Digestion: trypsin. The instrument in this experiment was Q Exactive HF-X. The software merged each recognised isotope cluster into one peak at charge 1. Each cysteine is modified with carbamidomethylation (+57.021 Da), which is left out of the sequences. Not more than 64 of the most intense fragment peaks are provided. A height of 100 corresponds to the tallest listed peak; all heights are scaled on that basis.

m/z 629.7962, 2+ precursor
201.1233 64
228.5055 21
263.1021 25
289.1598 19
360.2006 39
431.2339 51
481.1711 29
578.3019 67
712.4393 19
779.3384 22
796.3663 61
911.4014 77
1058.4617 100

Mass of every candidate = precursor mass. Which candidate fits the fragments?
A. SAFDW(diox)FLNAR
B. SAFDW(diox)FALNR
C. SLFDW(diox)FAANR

SLFDW(diox)FAANR, option C. b and y ion matches: 1 for A, 1 for B and 8 for C.

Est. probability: 90%
Annotation:
* 289.1598 = y2
* 360.2006 = y3
* 431.2339 = y4
* 578.3019 = y5
* 796.3663 = y6
* 911.4014 = y7
* 1058.4617 = y8
* 201.1233 = b2
* 779.3384 = y6-NH3
* 263.1021 = internal FD
* 481.1711 = internal FDW(diox)